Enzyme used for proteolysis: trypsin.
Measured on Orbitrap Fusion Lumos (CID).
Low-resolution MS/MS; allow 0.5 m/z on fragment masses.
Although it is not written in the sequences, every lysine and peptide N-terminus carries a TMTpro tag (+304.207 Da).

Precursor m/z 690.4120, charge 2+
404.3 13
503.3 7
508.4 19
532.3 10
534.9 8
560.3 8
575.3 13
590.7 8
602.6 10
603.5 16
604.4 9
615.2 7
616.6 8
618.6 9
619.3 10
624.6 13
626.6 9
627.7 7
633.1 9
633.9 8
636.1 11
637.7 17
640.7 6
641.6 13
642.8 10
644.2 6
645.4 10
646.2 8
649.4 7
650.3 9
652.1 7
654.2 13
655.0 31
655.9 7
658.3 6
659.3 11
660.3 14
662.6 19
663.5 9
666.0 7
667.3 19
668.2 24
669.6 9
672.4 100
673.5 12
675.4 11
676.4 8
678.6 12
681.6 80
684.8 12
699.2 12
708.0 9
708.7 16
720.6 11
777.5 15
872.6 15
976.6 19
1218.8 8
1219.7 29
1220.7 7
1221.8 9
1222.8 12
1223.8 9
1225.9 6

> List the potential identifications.
* VGAAGPDGK | 95%

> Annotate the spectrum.
404.3 is b1+, 508.4 is y2+, 532.3 is b3+, 603.5 is b4+, 660.3 is b5+, 681.6 is prec-H2O++, 720.6 is y4+, 777.5 is y5+, 872.6 is b7+, 976.6 is y8+

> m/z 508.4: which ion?
The peak at m/z 508.4 is y2+: the last 2 residues (GK), charge 1+.